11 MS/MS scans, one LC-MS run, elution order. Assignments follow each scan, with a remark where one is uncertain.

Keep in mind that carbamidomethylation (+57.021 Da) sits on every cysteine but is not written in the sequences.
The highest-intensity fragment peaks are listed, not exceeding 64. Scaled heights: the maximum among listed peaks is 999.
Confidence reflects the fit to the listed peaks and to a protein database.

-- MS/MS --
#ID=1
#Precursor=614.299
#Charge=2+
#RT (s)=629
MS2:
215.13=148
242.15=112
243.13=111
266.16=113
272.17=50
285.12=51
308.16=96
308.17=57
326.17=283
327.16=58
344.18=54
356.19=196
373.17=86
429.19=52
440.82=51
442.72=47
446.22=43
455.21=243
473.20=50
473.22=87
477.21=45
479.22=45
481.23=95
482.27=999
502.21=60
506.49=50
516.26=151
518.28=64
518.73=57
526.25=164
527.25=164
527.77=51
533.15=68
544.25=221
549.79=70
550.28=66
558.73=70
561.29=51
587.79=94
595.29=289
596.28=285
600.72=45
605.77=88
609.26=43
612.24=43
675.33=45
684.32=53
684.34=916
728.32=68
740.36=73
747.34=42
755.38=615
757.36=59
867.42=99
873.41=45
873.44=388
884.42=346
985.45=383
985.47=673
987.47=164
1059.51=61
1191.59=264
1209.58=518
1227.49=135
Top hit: EITEAAMPTHK
Estimated probability: 99%
Alternatives: none
Calculated monoisotopic mass: 1226.5965 Da
Fragment annotation: y_4 = 482.27, y_6 = 684.34, y_7 = 755.38, y_8 = 884.42, y_8++ = 442.72, y_9 = 985.47, y_10++ = 549.79, b_2 = 243.13, b_3 = 344.18, b_4 = 473.22, b_5 = 544.25, y_2-H2O = 266.16, y_5-H2O = 595.29, y_5-NH3 = 596.28, y_8-NH3 = 867.42, b_3-H2O = 326.17, b_4-H2O = 455.21, b_5-H2O = 526.25, b_7-H2O = 728.32, a_5 = 516.26, internal-TEAA = 373.17

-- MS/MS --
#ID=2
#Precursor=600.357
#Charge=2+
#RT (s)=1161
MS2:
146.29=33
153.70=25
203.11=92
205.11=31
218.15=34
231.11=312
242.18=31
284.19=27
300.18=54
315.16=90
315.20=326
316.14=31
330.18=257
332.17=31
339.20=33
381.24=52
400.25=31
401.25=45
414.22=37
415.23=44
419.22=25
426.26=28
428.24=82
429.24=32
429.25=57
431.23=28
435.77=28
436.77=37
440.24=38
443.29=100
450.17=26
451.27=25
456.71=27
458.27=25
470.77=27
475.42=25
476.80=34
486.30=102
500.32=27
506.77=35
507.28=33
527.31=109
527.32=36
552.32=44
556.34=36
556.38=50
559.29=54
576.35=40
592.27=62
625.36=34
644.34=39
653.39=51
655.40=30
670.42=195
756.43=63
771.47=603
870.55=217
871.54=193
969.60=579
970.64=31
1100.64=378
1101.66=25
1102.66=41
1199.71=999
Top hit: VMVVTNLKPAK
Estimated probability: 99%
Alternatives: none
Calculated monoisotopic mass: 1198.7108 Da
Fragment annotation: y_2 = 218.15, y_3 = 315.20, y_4 = 443.29, y_5 = 556.38, y_6 = 670.42, y_7 = 771.47, y_8 = 870.55, y_8++ = 435.77, y_9 = 969.60, y_10 = 1100.64, b_2 = 231.11, b_3 = 330.18, b_4 = 429.25, b_6 = 644.34, b_10++ = 527.31, y_4-NH3 = 426.26, y_6-NH3 = 653.39, y_9-NH3++ = 476.80, a_4 = 401.25, p = 1199.71, internal-VTNL = 428.24, internal-MVVT = 431.23

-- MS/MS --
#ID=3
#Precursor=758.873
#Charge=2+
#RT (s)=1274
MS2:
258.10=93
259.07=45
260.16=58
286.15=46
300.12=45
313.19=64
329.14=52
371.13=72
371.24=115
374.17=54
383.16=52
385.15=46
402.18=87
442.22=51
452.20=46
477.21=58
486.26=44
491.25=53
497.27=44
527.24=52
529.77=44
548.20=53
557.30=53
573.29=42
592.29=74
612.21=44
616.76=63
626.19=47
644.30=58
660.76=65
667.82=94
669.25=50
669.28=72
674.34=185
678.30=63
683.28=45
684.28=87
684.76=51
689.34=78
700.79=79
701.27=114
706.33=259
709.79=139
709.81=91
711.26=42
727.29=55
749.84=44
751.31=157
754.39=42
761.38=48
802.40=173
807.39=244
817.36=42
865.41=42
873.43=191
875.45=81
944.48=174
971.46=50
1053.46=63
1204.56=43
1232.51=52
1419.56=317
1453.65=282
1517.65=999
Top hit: LAQEMAAQTSDPVR
Estimated probability: 99%
Alternatives: none
Calculated monoisotopic mass: 1515.7351 Da
Fragment annotation: y_3 = 371.24, y_4 = 486.26, y_5 = 573.29, y_6 = 674.34, y_7 = 802.40, y_8 = 873.43, y_9 = 944.48, y_11 = 1204.56, b_3 = 313.19, b_4 = 442.22, b_6 = 644.30

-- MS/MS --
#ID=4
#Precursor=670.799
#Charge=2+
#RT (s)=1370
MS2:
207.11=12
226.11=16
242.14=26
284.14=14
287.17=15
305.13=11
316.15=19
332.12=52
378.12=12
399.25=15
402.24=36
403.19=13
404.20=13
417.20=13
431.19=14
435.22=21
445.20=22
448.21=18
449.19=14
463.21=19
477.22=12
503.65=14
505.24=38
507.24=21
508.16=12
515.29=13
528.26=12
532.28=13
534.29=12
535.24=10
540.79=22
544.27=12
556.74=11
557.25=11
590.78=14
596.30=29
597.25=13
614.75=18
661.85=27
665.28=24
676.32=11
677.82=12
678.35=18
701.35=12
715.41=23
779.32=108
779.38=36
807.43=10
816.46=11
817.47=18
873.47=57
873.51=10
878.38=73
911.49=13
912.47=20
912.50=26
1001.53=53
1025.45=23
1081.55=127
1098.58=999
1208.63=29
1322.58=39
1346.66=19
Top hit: IDSFVNCTCPK
Estimated probability: 90%
Alternatives: none
Calculated monoisotopic mass: 1339.5901 Da
Fragment annotation: y_3 = 404.20, y_4 = 505.24, y_5 = 665.28, y_6 = 779.32, y_7 = 878.38, y_8 = 1025.45, y_9++ = 556.74, b_3 = 316.15, b_4 = 463.21, b_6 = 676.32, b_4-H2O = 445.20, b_5-H2O = 544.27, a_4 = 435.22

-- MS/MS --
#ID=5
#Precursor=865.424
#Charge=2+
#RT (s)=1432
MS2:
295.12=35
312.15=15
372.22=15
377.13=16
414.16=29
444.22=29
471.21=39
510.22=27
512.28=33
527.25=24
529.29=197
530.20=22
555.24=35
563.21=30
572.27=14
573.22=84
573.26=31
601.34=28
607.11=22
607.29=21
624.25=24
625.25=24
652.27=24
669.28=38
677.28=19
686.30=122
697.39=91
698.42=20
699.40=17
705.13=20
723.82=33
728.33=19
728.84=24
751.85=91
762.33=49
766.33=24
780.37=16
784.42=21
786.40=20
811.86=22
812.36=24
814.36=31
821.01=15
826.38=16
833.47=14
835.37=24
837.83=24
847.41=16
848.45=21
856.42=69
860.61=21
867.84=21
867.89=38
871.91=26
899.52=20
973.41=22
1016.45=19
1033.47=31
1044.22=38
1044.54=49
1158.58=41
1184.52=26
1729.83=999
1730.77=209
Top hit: LNTNENPYSPAPGVEK
Estimated probability: 90%
Alternatives: none
Calculated monoisotopic mass: 1728.8319 Da
Fragment annotation: y_5 = 529.29, y_7 = 697.39, y_8 = 784.42, y_10 = 1044.54, y_11 = 1158.58, b_5 = 572.27, b_6 = 686.30, b_5-NH3 = 555.24, b_6-NH3 = 669.28, b_7-NH3 = 766.33, b_11-NH3 = 1184.52, p-H2O++ = 856.42, p = 1729.83

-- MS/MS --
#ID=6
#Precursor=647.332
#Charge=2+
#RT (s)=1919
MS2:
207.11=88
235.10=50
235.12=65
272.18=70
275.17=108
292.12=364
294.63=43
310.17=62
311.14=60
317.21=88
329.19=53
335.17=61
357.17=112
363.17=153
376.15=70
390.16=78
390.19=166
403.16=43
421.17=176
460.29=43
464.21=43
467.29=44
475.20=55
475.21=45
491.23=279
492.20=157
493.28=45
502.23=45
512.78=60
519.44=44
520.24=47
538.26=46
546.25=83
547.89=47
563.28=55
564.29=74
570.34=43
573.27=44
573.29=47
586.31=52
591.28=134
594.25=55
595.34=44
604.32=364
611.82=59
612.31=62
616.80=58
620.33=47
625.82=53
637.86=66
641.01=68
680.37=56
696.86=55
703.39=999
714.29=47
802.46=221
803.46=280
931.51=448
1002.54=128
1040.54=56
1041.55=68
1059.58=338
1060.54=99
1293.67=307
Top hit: AYGAEVVLTDGAK
Estimated probability: 99%
Alternatives: none
Calculated monoisotopic mass: 1292.6612 Da
Fragment annotation: y_3 = 275.17, y_4 = 390.19, y_5 = 491.23, y_6 = 604.32, y_7 = 703.39, y_8 = 802.46, y_9 = 931.51, y_10 = 1002.54, y_11 = 1059.58, y_12++ = 611.82, b_2 = 235.10, b_3 = 292.12, b_4 = 363.17, b_5 = 492.20, b_6 = 591.28, y_6-H2O = 586.31, y_11-H2O = 1041.55, b_6-H2O = 573.27, a_2 = 207.11, a_4 = 335.17, a_5 = 464.21, a_6 = 563.28, internal-GAEV = 357.17, internal-YGAE = 421.17

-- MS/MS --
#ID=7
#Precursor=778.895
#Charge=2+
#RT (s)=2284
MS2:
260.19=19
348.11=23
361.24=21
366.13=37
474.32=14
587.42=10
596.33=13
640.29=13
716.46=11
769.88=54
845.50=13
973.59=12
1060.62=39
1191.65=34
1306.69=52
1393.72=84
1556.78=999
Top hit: YSDMSKEELLTLK
Estimated probability: 99%
Alternatives: none
Calculated monoisotopic mass: 1555.7804 Da
Fragment annotation: y_2 = 260.19, y_3 = 361.24, y_4 = 474.32, y_5 = 587.42, y_6 = 716.46, y_7 = 845.50, y_8 = 973.59, y_9 = 1060.62, y_10 = 1191.65, y_10++ = 596.33, y_11 = 1306.69, y_12 = 1393.72, b_3 = 366.13, b_3-H2O = 348.11, b_11-H2O++ = 640.29, p-H2O++ = 769.88, p = 1556.78

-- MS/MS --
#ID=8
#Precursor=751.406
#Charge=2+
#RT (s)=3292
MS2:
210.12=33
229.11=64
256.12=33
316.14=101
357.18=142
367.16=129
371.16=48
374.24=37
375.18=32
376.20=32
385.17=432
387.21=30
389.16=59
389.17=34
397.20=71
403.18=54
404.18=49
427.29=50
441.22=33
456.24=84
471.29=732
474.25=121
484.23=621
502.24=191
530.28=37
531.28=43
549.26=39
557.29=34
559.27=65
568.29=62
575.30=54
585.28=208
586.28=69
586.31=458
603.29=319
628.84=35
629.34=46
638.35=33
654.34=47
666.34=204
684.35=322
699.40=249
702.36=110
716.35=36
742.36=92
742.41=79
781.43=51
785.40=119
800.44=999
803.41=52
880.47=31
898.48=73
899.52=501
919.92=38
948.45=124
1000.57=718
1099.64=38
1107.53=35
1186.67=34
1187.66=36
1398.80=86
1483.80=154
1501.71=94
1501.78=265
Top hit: DLSSVTVTIDPVQK
Estimated probability: 99%
Alternatives: none
Calculated monoisotopic mass: 1500.8035 Da
Fragment annotation: y_3 = 374.24, y_4 = 471.29, y_5 = 586.31, y_6 = 699.40, y_7 = 800.44, y_8 = 899.52, y_9 = 1000.57, y_10 = 1099.64, y_11 = 1186.67, b_2 = 229.11, b_3 = 316.14, b_4 = 403.18, b_5 = 502.24, b_6 = 603.29, b_7 = 702.36, b_8 = 803.41, y_12-NH3++ = 628.84, b_4-H2O = 385.17, b_5-H2O = 484.23, b_6-H2O = 585.28, b_7-H2O = 684.35, b_8-H2O = 785.40, b_9-H2O = 898.48, a_4 = 375.18, a_5 = 474.25, a_6 = 575.30, p-H2O++ = 742.41, y_12-NH3++ isotope = 629.34, y_11 isotope = 1187.66

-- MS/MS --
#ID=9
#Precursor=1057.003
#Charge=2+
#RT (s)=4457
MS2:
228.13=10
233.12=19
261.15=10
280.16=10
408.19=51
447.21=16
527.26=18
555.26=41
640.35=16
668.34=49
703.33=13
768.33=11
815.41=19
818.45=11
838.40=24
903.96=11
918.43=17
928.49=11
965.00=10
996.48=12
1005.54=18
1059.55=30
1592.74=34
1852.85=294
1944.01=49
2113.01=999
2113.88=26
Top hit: FLPYFFPDTFHEGGDPVK
Estimated probability: 90%
Alternatives: none
Calculated monoisotopic mass: 2111.9993 Da
Fragment annotation: y_8 = 838.40, y_14 = 1592.74, y_16 = 1852.85, b_5 = 668.34, b_6 = 815.41, y_16-NH3++ = 918.43, a_5 = 640.35, p = 2113.01, internal-PYF = 408.19, internal-PYFF = 555.26

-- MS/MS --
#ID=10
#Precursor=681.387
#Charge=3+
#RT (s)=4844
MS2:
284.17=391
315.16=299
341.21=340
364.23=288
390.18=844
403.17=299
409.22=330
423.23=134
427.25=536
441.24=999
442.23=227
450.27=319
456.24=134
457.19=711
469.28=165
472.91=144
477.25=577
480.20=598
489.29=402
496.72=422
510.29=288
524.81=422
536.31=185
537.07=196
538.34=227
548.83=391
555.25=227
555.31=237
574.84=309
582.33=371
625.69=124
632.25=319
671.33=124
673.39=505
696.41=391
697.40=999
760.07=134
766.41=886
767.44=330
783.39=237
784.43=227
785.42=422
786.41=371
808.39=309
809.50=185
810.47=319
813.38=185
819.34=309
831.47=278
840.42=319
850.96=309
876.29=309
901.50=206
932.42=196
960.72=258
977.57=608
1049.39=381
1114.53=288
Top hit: LGIGDVTQPLAPAIIDALHK
Estimated probability: 90%
Alternatives: none
Calculated monoisotopic mass: 2041.1572 Da
Fragment annotation: y_2 = 284.17, y_6 = 696.41, y_7 = 809.50, y_9 = 977.57, y_9++ = 489.29, y_10++ = 524.81, b_4 = 341.21, b_5 = 456.24, b_6 = 555.31, b_8 = 784.43, b_8-H2O = 766.41, internal-PLAPA = 450.27, internal-PAIID = 510.29

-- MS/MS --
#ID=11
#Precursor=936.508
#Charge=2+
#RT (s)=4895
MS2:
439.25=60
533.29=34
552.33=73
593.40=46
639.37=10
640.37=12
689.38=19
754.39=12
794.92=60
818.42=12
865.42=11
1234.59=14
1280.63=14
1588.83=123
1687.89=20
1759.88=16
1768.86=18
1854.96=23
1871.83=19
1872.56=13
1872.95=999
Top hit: ALVPVLPSAEEFPYAIR
Estimated probability: 60%
Alternatives: something else, 40%
Fragment annotation: y_14 = 1588.83, y_14++ = 794.92, y_15 = 1687.89, b_6 = 593.40

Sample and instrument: Proteolysis was carried out with trypsin.